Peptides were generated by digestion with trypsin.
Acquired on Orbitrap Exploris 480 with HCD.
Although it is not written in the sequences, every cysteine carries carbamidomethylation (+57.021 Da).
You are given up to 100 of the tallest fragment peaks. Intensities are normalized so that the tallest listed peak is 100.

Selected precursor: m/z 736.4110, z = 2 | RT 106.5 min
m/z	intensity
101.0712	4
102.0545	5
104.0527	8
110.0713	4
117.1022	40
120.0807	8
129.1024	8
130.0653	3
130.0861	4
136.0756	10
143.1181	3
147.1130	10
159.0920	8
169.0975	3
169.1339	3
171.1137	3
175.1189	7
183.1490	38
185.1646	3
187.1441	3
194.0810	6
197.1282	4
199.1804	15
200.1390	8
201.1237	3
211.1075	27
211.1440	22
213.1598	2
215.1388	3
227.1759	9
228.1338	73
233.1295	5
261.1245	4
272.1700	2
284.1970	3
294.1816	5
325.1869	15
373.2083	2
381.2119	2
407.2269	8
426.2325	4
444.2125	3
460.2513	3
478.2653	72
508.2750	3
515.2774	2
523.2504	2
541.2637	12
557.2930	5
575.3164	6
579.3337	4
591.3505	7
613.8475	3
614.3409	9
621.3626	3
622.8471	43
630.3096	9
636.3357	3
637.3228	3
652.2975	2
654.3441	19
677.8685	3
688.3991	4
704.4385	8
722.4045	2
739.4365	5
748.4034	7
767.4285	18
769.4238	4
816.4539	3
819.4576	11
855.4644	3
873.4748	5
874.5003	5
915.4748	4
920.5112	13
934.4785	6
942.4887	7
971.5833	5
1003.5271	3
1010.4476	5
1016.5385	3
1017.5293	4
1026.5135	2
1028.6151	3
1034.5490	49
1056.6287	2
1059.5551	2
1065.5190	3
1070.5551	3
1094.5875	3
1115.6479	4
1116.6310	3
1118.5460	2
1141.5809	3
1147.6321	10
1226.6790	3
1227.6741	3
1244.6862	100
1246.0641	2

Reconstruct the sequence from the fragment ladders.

The precursor sits at m/z 736.4110 with charge 2+, so the neutral mass is 1470.807 Da.

For the y series, read from the C-terminus and start from water plus a proton (19.018):
y1 147.1130: +128.0952 = K
y2 294.1816: +147.0686 = F
y3 381.2119: +87.0303 = S
y4 478.2653: +97.0534 = P
y5 591.3505: +113.0852 = L/I
y6 704.4385: +113.0880 = L/I
y7 819.4576: +115.0191 = D
y8 920.5112: +101.0536 = T
y9 1034.5490: +114.0378 = N
y10 1147.6321: +113.0831 = L/I
y11 1244.6862: +97.0541 = P
Last y ion to whole peptide (MH+): 227.13 = a gap (could be A + R, or L/I + N, or Q + V, in either order)

b ladder (N-terminus first), start = proton (1.007):
b2 228.1338: +227.1265 = a gap (could be A + R, or L/I + N, or Q + V, in either order)
b3 325.1869: +97.0531 = P

Sequence with mass gaps: [227.1265 Da]PLNTDLLPSFK. L is written for L/I.

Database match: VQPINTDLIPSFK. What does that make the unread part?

227.1265: VQ, 227.127 by calculation
Peptide mass: 1470.808 Da (calculated).

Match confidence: 99%
What each peak is: imm(Q) (101.0712); imm(F) (120.0807); y1-H2O (129.1024); y1-NH3 (130.0861); y1 (147.1130); internal-PI-CO (183.1490); internal-LI-CO (199.1804); a2 (200.1390); b2-NH3 (211.1075); internal-PI (211.1440); internal-LI (227.1759); b2 (228.1338); y2 (294.1816); b3 (325.1869); y3 (381.2119); internal-PINT (426.2325); y4-H2O (460.2513); y4 (478.2653); internal-PINTD (541.2637); y5 (591.3505); y11-H2O^2 (613.8475); y11-NH3^2 (614.3409); y11^2 (622.8471); b6-NH3 (636.3357); internal-PINTDL (654.3441); y12-H2O^2 (677.8685); y6 (704.4385); y7 (819.4576); y8 (920.5112); y9-H2O (1016.5385); y9-NH3 (1017.5293); y9 (1034.5490); y10 (1147.6321); y11-H2O (1226.6790); y11-NH3 (1227.6741); y11 (1244.6862)
Further peaks fit a co-eluting peptide: TPIAHEVWMAQSSFLTPYK (3+), giving y3 (407.2269); y4 (508.2750); y5 (621.3626); y7 (855.4644); b8 (934.4785); y8 (942.4887); b9 (1065.5190); y9 (1070.5551); y10 (1141.5809)